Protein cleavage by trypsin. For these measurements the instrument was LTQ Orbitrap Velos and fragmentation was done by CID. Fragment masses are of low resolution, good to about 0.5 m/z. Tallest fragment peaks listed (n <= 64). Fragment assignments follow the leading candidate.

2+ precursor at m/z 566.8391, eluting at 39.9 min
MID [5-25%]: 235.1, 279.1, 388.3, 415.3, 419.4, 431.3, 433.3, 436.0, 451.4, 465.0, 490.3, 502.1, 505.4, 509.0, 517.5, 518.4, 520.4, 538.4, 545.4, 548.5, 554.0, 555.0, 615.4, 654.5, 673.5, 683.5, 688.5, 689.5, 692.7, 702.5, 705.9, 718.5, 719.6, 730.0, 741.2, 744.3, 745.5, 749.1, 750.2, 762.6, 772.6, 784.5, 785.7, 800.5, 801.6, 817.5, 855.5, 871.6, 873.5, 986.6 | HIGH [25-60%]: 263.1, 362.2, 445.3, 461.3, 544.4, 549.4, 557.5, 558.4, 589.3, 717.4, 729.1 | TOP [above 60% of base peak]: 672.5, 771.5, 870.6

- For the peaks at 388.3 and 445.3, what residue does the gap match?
  Spacing 57.0 -> glycine (G), residue mass 57.0.

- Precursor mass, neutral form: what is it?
  The expression (m/z − 1.00728) × 2 evaluates to 1131.664 Da.

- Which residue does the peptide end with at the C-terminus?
  Lysine, i.e. K.

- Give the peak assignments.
  672.5: y7
771.5: y8
870.6: y9
557.5: precursor-H2O(2+)
362.2: b3
544.4: y5
461.3: b4
445.3: y4
263.1: b2
717.4: a8
589.3: b6
688.5: b7
235.1: a2
855.5: b9-H2O
615.4: y6
433.3: a4
673.5: y7 13C
772.6: y8 13C
986.6: b10
436.0: y9(2+)
871.6: y9 13C
745.5: b8
873.5: b9
518.4: b5
388.3: y3
545.4: y5 13C
517.5: y10(2+)
654.5: y7-H2O
490.3: a5
689.5: b7 13C

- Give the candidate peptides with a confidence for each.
  VYVVGAVGQLK, 99%

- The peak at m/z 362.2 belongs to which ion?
  For m/z 362.2, the assignment is b3: the first 3 residues (VYV), charge 1+.

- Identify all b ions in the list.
  b2, b3, b4, b5, b6, b7, b8, b9 and b10.

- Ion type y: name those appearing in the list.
  y3, y4, y5, y6, y7, y8, y9 and y10.

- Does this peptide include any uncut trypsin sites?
  No site was missed.